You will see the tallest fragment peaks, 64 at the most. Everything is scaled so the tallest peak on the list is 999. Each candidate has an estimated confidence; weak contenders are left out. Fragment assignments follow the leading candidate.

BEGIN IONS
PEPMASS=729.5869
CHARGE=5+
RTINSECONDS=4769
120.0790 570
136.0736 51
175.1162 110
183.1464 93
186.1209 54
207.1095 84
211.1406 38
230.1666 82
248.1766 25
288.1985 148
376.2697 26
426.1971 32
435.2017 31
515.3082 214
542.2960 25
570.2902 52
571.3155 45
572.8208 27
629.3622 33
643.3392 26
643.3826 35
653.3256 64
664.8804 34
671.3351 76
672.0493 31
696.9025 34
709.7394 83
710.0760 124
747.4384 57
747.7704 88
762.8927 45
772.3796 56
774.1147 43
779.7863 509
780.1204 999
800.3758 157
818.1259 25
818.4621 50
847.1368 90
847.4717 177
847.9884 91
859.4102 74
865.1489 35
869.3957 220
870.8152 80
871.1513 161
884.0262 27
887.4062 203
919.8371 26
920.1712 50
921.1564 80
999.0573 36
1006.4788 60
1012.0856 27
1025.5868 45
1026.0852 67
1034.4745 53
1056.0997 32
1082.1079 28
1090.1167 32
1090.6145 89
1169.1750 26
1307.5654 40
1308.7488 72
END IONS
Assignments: 120.0790 is immonium F; 136.0736 is immonium Y; 175.1162 is y1+; 183.1464 is int PI-CO; 186.1209 is a2+; 211.1406 is int PI; 230.1666 is intact tag; 288.1985 is y2+; 435.2017 is b8-H2O++; 515.3082 is y7++; 542.2960 is a5+; 570.2902 is b5+; 571.3155 is y5+; 572.8208 is y8++; 629.3622 is y9++; 643.3392 is a6+; 643.3826 is int PILYR; 653.3256 is b6-H2O+; 664.8804 is y10++; 671.3351 is b6+; 672.0493 is y16+++; 709.7394 is y17+++; 710.0760 is y17+++ isotope; 747.4384 is y18+++; 747.7704 is y18+++ isotope; 772.3796 is a7+; 779.7863 is y19+++; 780.1204 is y19+++ isotope; 800.3758 is b7+; 818.1259 is y20+++; 818.4621 is y20+++ isotope; 847.1368 is y21+++; 847.4717 is y21+++ isotope; 847.9884 is y14++; 859.4102 is a8+; 869.3957 is b8-H2O+; 870.8152 is y22+++; 871.1513 is y22+++ isotope; 887.4062 is b8+; 919.8371 is y23+++; 920.1712 is y23+++ isotope; 999.0573 is y16-NH3++; 1006.4788 is a9+; 1034.4745 is b9+; 1169.1750 is y19++; 1307.5654 is b12+
Likeliest peptide: NVREATESFASDPILYRPVAVALDTK(tmt)GPEIR (confidence 99%)
Calculated monoisotopic mass: 3642.9572 Da | Precursor error: -16.2 ppm | Matched intensity: 87% | Backbone bonds with an ion: 19 of 30 | From protein: Pyruvate kinase PKM (Pkm, P52480) | Protein positions: 90-120 | Protein's organism: Mus musculus

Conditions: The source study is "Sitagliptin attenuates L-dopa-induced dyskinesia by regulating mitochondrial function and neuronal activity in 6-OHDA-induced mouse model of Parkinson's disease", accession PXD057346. Species sampled: Mus musculus. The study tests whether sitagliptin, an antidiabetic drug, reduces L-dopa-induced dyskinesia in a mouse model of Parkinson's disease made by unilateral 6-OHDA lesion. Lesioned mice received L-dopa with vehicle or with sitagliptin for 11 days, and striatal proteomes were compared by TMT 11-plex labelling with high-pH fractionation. Sample details: run type: fraction series; material: striatum; mixed conditions: vehicle + L-dopa and sitagliptin + L-dopa; fraction: fraction 03. Digestion was done with trypsin. Measured on Orbitrap Exploris 240 (HCD).